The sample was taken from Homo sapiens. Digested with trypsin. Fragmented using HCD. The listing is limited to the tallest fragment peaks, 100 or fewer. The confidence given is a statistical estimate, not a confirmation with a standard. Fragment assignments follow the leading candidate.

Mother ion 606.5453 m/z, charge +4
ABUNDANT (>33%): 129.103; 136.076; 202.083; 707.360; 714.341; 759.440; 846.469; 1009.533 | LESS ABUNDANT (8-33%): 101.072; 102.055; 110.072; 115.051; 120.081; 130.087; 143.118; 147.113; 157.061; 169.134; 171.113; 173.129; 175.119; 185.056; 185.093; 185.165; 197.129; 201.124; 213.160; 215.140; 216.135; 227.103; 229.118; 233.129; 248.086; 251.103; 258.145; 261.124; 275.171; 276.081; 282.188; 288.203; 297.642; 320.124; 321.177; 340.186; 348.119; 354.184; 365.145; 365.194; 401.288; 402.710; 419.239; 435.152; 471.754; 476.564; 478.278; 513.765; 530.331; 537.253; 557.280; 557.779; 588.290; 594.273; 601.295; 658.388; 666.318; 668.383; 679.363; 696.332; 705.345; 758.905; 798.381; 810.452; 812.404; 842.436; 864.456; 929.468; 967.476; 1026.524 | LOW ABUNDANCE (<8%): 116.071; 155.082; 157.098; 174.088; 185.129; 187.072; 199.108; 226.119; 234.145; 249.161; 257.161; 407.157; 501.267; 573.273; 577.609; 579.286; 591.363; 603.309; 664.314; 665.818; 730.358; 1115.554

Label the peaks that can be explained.
147.113: y1
234.145: y2
321.177: y3
842.436: y8
929.468: y9
1026.524: y10
513.765: y10 2+
557.280: y11 2+
537.253: b4
594.273: b5
297.642: b5 2+
707.360: b6
354.184: b6 2+
402.710: b7 2+
967.476: b8
129.103: y1-H2O
130.087: y1-NH3
216.135: y2-H2O
679.363: a6
101.072: Imm-Q
110.072: Imm-H
136.076: Imm-Y
557.779: y11 2+ iso1

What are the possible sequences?
RHQDGLPYIDDSPSSSPHLSSK
Probability correct: 99%